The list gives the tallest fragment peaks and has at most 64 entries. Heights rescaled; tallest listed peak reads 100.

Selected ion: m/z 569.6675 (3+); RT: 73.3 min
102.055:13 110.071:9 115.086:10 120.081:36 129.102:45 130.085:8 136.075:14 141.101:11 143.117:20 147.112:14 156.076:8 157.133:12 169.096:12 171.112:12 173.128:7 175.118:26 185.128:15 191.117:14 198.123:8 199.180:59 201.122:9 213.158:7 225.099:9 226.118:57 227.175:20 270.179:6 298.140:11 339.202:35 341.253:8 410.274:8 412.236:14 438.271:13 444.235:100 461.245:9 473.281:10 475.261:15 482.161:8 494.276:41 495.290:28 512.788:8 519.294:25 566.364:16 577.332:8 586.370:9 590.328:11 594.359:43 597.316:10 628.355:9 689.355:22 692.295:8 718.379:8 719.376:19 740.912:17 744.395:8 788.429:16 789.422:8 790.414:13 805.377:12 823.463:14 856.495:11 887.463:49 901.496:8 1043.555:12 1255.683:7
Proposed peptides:
- LIPQLVGVPAEAPM(+15.99)KK, secure
Calculated mass: 1705.9801 Da
Explained intensity: 55%
Cleavages seen: 9 of 15
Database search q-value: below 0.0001
Measured neutral mass: 1705.981 Da
Peak identities:
immonium E 102.055
y1-H2O 129.102
y1-NH3 130.085
y1 147.112
a2 199.180
b2 227.175
internal LVG 270.179
internal PAE 298.140
internal IPQ 339.202
y8-CH4SO^2 412.236
internal PQLV 438.271
y8^2 444.235
y14^3 494.276
internal PQLVG 495.290
y4 519.294
y5 590.328
internal PQLVGV 594.359
y12^2 628.355
y6 719.376
y14^2 740.912
y7 790.414
y8-CH4SO 823.463
y8 887.463
y10 1043.555

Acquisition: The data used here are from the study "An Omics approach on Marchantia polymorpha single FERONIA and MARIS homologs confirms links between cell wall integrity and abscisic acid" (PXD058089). The sample was prepared from Marchantia polymorpha. Recorded for this sample: run type: fraction series; material: thallus with rhizoids; pooled conditions: Tak-1, Tak-2, Mpfer-1, Mpmri-1; extract: strong cation exchange fractionation; fraction: SCX fraction 8. enzyme=trypsin. Measured on Q Exactive Plus (HCD).